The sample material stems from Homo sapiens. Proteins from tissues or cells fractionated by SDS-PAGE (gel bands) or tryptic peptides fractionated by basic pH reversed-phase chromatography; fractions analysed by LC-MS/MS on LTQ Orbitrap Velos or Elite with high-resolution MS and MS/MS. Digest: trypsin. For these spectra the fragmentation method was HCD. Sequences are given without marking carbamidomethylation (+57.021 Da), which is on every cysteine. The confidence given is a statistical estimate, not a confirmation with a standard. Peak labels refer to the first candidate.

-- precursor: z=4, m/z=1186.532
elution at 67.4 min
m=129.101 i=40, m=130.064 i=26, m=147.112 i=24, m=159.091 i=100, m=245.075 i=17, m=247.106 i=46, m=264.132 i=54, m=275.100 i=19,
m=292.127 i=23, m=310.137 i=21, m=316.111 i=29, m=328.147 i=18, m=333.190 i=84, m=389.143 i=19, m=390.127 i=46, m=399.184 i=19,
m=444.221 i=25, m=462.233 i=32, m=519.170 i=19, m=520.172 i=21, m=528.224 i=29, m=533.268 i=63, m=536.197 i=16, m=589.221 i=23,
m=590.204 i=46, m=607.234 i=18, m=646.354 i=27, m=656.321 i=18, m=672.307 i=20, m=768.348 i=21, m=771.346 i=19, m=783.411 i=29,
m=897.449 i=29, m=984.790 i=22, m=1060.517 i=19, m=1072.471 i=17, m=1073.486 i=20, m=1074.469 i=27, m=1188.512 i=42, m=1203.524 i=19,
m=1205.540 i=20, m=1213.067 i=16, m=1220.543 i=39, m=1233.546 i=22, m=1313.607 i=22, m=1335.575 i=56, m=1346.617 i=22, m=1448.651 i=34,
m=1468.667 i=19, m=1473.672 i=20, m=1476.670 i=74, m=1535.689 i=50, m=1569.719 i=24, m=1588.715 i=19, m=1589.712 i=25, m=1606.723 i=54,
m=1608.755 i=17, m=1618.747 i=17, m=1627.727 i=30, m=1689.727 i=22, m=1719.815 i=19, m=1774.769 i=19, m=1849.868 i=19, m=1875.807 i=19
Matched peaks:
y1	147.112
y2	333.190
y3	462.233
y4	533.268
y5	646.354
y6	783.411
y7	897.449
y8	1060.517
y9	1220.543
y10	1335.575
y11	1448.651
y12	1535.689
y12²⁺	768.348
y13	1606.723
y14	1719.815
y19²⁺	1213.067
y24²⁺	1476.670
y24³⁺	984.790
y26²⁺	1569.719
b2	292.127
b4	536.197
b5	607.234
b10	1205.540
y1-H2O	129.101
y3-H2O	444.221
y9-NH3	1203.524
y13-NH3	1589.712
b2-NH3	275.100
b3-H2O	389.143
b3-NH3	390.127
b4-NH3	519.170
b5-H2O	589.221
b5-NH3	590.204
b9-NH3	1073.486
b10-NH3	1188.512
b12-NH3	1473.672
a2	264.132
internal-DE	245.075
internal-EPT-H2O	310.137
internal-DEA	316.111
internal-EPT	328.147
internal-PTEA	399.184
internal-PTEAE	528.224
internal-PTEAEK	656.321
Imm-W	159.091
Shortlist:
- QYDEALNKQDWVDGEPTEAEKDFWELASLDCYNHLAEWK, 99%
Monoisotopic mass: 4742.1184 Da; Matched intensity: 78%; Bond coverage: 21 of 38; Protein: DNA-dependent protein kinase catalytic subunit (PRKDC, P78527); Residues the ladder does not order: Q1-Y2, D3-E4, L6-D10, W11-D13, G14-E15, P16-E20, K21-E25